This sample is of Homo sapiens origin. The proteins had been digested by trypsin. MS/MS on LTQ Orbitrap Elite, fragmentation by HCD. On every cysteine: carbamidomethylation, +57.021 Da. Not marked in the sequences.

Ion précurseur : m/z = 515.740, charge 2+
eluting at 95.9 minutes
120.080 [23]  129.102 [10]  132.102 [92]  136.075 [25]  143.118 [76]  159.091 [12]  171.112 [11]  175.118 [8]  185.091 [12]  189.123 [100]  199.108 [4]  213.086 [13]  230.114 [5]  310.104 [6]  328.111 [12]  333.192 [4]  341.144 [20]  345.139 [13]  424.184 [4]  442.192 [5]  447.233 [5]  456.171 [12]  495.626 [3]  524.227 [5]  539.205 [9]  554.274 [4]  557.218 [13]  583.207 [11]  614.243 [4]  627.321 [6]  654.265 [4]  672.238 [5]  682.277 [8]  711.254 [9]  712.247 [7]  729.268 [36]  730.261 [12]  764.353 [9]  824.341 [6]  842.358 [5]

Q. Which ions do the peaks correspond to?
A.
132.102 y1
171.112 y2-H2O
185.091 a2
189.123 y2
213.086 b2
230.114 QT internal
310.104 b3-H2O
328.111 b3
341.144 PDQ internal
345.139 DQT internal
442.192 PDQT internal
456.171 b4
539.205 b5-H2O
557.218 b5
614.243 PDQTDG internal
672.238 b6
711.254 b7-H2O
712.247 b7-NH3
729.268 b7
824.341 b8-H2O
842.358 b8

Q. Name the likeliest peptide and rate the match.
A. {"DPDQTDGLGL": 0.99}

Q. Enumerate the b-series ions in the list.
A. b2, b3, b4, b5, b6, b7 and b8.

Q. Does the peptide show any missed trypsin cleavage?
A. The peptide contains none.